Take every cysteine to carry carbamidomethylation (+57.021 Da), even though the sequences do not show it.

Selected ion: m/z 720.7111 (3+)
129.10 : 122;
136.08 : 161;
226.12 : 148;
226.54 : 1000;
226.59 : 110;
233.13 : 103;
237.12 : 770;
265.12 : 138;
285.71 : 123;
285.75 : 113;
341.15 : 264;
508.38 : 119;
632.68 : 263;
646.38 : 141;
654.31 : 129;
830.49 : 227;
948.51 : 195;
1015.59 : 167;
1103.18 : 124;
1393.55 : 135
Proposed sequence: TYPQDLAEQVNAAIKELEK
Assignment confidence: 0.60
Could also be: none of these, probability 0.40
Neutral mass: 2159.111 Da
Fragment annotation: 237.12 = a2, 341.15 = internal PQD, 632.68 = y17 3+, 830.49 = y7, 948.51 = y17 2+, 1015.59 = y9, 136.08 = imm. Y, 646.38 = y5, 265.12 = b2, 654.31 = internal PQDLAE, 129.10 = y1-H2O

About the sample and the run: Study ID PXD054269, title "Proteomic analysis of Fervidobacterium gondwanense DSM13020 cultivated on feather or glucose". Organism(s): Fervidobacterium gondwanense DSM 13020. The sample: strain: DSM 13020; genome: CP126501. Digestion was done with trypsin. Acquired on Orbitrap Exploris 480.